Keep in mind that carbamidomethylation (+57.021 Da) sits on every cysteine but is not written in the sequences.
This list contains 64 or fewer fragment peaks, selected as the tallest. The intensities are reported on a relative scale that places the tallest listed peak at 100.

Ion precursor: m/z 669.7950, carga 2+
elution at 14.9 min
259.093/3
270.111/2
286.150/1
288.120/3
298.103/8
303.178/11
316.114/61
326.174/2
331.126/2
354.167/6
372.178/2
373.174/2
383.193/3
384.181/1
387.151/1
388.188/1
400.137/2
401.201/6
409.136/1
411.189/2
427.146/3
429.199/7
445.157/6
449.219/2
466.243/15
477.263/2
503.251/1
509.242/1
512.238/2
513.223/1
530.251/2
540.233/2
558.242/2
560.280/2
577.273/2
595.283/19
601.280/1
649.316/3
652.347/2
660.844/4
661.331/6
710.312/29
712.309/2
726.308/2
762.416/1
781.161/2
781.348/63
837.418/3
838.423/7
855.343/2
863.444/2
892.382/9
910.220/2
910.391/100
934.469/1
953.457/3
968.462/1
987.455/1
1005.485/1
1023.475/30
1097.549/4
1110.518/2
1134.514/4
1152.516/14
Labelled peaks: y3 303.178 | y4 466.243 | y5 595.283 | y6 710.312 | y7 781.348 | y8 910.391 | y9 1023.475 | y9²⁺ 512.238 | y10 1152.516 | b3 316.114 | b4 429.199 | b5 558.242 | y3-NH3 286.150 | y4-NH3 449.219 | y5-H2O 577.273 | y8-H2O 892.382 | y10-H2O 1134.514 | b3-H2O 298.103 | b4-H2O 411.189 | b5-H2O 540.233 | b8-H2O 855.343 | a3 288.120 | a4 401.201 | internal EE 259.093 | internal EEI-H2O 354.167 | internal EEI 372.178 | internal EADE 445.157
Peptide matches:
  GEEIEADEYGAR - high, 99%
Mods: none
Chemical formula: C55H83N15O24
Calculated monoisotopic mass: 1337.5735 Da
Mass error: +1.4 ppm
From protein: Peptidase, M48 (Ste24 endopeptidase) family (MXAN_5933, Q1CZV3)
Position in protein: 188-199
Protein's organism: Myxococcus xanthus

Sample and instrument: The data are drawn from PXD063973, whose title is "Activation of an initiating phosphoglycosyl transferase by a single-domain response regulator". Species: Myxococcus xanthus DK 1622. The peptides come from proteins digested with trypsin. For these measurements the instrument was Orbitrap Exploris 480 and fragmentation was done by HCD.